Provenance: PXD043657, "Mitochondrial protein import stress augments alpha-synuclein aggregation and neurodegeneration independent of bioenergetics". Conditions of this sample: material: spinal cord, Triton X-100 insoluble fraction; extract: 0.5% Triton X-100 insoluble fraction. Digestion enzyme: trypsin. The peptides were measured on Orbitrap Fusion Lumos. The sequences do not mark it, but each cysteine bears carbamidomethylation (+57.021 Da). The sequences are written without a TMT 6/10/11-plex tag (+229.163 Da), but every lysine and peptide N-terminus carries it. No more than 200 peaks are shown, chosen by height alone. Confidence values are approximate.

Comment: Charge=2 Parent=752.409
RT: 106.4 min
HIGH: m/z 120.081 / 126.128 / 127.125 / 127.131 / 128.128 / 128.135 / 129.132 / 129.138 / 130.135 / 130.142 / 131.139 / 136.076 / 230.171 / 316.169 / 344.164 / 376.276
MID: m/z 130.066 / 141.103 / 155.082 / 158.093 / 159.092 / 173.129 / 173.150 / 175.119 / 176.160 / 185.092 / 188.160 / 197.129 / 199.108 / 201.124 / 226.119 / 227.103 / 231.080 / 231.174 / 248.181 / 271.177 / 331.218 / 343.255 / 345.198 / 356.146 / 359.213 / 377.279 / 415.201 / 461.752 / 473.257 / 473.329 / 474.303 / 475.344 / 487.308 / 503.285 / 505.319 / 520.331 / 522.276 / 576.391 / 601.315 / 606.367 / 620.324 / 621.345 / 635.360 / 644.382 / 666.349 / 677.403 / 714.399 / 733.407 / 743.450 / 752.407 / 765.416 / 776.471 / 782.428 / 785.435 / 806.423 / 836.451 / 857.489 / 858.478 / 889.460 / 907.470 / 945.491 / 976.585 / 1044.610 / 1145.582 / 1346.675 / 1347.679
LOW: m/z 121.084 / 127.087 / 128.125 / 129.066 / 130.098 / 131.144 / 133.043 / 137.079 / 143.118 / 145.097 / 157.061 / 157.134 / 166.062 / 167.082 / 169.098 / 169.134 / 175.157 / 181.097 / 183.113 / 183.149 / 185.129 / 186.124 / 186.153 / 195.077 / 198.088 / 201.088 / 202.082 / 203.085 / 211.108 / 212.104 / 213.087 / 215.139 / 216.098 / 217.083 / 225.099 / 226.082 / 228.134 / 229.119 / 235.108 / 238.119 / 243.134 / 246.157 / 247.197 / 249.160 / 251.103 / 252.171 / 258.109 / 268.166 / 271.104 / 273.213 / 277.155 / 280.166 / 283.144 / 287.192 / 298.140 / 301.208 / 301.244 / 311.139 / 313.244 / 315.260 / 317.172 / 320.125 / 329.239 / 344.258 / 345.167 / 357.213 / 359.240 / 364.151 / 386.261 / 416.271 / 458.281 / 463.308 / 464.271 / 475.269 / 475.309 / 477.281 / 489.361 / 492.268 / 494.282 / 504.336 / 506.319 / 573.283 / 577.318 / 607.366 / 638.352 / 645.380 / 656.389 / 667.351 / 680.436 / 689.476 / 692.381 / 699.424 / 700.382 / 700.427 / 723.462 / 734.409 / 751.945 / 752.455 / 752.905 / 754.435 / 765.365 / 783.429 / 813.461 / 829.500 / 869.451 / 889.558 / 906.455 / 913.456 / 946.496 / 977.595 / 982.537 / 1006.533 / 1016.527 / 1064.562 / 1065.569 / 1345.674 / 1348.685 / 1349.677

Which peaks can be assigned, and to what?
y1 175.119
y3 359.240
y5^2 280.166
y7 869.451
y8 982.537
b1 359.213
b2 522.276
b3 635.360
b4 782.428
b5 945.491
b6 1016.527
b7 1145.582
y1-NH3 158.093
y2-NH3 271.177
a1 331.218
a2 494.282
a4 754.435
precursor^2 752.407
internal YAE 364.151
imm F 120.081
imm Y 136.076
intact tag 230.171
tag reporter 126.128
tag reporter 127.125
tag reporter 127.131
tag reporter 128.125
tag reporter 128.128
tag reporter 128.135
tag reporter 129.132
tag reporter 129.138
tag reporter 130.135
tag reporter 130.142
tag reporter 131.139
tag reporter 131.144
imm F M+1 121.084
imm Y M+1 137.079
intact tag M+1 231.174
precursor^2 M+1 752.905
b4 M+1 783.429
b5 M+1 946.496

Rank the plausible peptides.
EYLFYAEALR 99%